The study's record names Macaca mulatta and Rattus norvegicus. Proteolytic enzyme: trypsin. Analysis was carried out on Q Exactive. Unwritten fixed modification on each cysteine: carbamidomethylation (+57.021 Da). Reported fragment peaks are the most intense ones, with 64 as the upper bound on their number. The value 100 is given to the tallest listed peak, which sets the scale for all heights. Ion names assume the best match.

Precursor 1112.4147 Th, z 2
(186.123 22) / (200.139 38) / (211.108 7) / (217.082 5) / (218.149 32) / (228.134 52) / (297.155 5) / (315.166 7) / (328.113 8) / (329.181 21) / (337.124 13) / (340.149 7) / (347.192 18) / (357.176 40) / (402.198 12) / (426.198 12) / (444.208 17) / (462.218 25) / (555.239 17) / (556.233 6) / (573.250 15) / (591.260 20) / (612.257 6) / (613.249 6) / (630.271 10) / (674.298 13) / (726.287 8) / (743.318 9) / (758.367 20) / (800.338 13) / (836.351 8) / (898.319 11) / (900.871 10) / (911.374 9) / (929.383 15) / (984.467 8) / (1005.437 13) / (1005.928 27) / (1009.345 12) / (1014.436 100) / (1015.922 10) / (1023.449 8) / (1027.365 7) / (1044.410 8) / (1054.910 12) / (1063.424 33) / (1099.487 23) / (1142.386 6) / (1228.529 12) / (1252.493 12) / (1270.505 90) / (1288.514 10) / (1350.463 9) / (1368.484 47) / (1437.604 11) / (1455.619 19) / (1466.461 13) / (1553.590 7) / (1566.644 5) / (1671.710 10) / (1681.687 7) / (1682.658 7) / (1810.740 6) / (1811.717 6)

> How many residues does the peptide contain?
Residues: 19.

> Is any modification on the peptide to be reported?
Yes, specifically phosphorylation on S13 and phosphorylation on T14.

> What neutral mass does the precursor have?
Mass (neutral) 2222.815 Da, computed as (m/z − 1.00728) × 2.

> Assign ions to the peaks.
228.134 is b2; 1368.484 is y12-H3PO4; 357.176 is b3; 200.139 is a2; 1063.424 is prec-H3PO4++; 218.149 is y2; 462.218 is y4; 1099.487 is b10; 186.123 is internal-GK; 329.181 is a3; 758.367 is b7; 591.260 is y5; 347.192 is y3; 444.208 is b4; 555.239 is b5-H2O; 573.250 is b5; 1466.461 is y12; 674.298 is y6-H3PO4; 1228.529 is b11; 426.198 is b4-H2O; 402.198 is internal-SEGK; 898.319 is y8-H3PO4; 630.271 is b6; 984.467 is b9; 1553.590 is y14-H3PO4; 1027.365 is y9-H3PO4; 315.166 is internal-EGK; 211.108 is b2-NH3; 340.149 is b3-NH3; 612.257 is b6-H2O; 1142.386 is y10-H3PO4; 613.249 is b6-NH3; 217.082 is internal-ES; 297.155 is internal-EGK-H2O

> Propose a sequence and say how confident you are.
  NLESEGKPEDEGS(ph)T(ph)EDEAK (confident, 99%)

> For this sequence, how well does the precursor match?
Using the theoretical m/z of 1112.4143, one obtains an error of +0.3 ppm.

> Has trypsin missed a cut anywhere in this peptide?
Zero missed sites.

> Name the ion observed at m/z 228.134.
That peak, m/z 228.134, is b2: the first 2 residues (NL), charge 1+.

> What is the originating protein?
Transcription elongation factor A like 5 (TCEAL5, F6XD25, Macaca mulatta), residues 17 to 35.